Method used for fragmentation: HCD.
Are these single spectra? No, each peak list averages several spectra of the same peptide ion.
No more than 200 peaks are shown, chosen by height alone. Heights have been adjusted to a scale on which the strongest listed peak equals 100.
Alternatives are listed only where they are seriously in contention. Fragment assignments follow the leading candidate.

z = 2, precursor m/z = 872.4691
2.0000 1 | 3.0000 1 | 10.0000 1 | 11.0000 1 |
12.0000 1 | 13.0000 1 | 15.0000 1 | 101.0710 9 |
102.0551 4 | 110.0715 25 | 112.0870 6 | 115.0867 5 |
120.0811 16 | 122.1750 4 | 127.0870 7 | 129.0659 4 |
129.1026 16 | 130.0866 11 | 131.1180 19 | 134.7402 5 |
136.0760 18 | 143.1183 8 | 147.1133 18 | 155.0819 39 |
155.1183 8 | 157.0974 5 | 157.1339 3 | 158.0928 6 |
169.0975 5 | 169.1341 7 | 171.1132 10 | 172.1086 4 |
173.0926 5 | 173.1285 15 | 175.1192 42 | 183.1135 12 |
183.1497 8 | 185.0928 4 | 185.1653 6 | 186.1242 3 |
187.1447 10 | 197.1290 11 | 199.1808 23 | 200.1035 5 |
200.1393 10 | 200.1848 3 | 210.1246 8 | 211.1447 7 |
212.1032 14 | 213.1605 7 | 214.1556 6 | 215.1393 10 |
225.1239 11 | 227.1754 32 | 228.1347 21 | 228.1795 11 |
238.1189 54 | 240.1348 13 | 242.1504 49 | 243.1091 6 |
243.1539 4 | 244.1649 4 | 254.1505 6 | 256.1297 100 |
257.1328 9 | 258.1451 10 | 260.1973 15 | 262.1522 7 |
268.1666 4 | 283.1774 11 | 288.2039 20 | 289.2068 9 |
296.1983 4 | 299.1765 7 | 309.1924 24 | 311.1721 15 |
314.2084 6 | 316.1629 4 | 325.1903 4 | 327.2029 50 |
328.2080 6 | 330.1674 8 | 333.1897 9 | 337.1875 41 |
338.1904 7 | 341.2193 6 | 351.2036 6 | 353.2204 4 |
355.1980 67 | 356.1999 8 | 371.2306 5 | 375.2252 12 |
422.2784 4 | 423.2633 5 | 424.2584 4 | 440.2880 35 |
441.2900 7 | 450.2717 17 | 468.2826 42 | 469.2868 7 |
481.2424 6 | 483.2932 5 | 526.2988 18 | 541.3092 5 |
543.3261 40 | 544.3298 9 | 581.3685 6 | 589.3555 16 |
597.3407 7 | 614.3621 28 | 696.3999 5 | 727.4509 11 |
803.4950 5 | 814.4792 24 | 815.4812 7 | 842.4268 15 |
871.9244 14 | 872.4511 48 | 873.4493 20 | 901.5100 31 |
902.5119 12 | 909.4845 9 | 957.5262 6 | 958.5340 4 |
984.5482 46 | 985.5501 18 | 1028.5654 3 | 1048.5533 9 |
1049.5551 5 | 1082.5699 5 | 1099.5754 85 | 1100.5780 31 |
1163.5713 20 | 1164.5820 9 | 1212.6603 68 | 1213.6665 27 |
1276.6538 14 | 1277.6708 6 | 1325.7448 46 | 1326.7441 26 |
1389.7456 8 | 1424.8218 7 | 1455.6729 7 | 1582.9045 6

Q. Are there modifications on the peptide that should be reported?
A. Yes. What should be reported: oxidation on M8.

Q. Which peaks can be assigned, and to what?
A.
256.13  b3
1099.58  y11-CH4SO
1212.66  y12-CH4SO
355.20  b4
238.12  b3-H2O
327.20  a4
1325.74  y13-CH4SO
984.55  y10-CH4SO
175.12  y1
468.28  b5
337.19  b4-H2O
543.33  y5
155.08  b2
440.29  a5
1100.58  y11-CH4SO+i
901.51  y9
614.36  y6
1213.67  y12-CH4SO+i
1326.74  y13-CH4SO+i
814.48  y8
228.13  a3
1163.57  y11
985.55  y10-CH4SO+i
526.30  y5-NH3
450.27  b5-H2O
1276.65  y12
240.13  int. GTV-H2O
902.51  y9+i
727.45  y7
258.15  int. GTV
1164.58  y11+i
333.19  y3
1048.55  y10
544.33  y5+i
257.13  b3+i
1389.75  y13
356.20  b4+i
815.48  y8+i
469.29  b5+i
262.15  y2
338.19  b4-H2O+i
597.34  y6-NH3
1424.82  y14-CH4SO
441.29  a5+i
127.09  a2
1277.67  y12+i
158.09  y1-NH3
581.37  b6
328.21  a4+i
112.09  immonium R-NH3
314.21  int. TVL
696.40  b7
1049.56  y10+i
371.23  int. GTVL
296.20  int. TVL-H2O
316.16  y3-NH3
353.22  int. APLA

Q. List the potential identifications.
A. PGTVLIDM(+15.99)SSIAPLASR
How sure: high
Other candidates: none close

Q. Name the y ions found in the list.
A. y1, y2, y3, y5, y6, y7, y8, y9, y10, y11, y12 and y13.